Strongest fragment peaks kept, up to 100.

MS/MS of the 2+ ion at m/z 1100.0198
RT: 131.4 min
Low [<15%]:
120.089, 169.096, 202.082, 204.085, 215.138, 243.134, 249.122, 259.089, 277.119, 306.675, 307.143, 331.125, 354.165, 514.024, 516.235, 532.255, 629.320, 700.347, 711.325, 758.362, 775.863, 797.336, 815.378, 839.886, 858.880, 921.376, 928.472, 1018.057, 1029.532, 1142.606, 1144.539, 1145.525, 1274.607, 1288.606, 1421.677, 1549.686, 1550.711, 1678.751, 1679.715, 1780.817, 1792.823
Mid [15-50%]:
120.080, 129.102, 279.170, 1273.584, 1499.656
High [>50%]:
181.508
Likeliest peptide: SNEGKLEGLTDEFEELEFL
Probability: 99%
Close rivals: none in contention
Mods: none; Error: -0.7 ppm; Explained intensity: 29%; Bonds covered: 13 of 18; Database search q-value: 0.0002; Source protein: Acidic leucine-rich nuclear phosphoprotein 32 family member A (ANP32A, P39687); Species: Homo sapiens; Order not shown by the fragments: S1-N2, G4-K5, F13-E14, L16-E17, F18-L19
Annotation: 120.080 = imm(F), 202.082 = b2, 279.170 = y2, 331.125 = b3, 516.235 = b5, 629.320 = b6, 758.362 = b7, 815.378 = b8, 839.886 = b15 2+, 928.472 = b9, 1029.532 = b10, 1144.539 = b11, 1273.584 = b12, 1549.686 = b14, 1678.751 = b15

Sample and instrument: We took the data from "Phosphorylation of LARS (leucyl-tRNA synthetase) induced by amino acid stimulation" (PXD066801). This one is from Homo sapiens. Conditions of this sample: strain: HEK293T; material: cells; genotype: overexpression of FLAG-tagged LARS; extract: anti-FLAG affinity purification, in-gel digest of LARS band. Digested with trypsin. Acquisition instrument: Orbitrap Eclipse.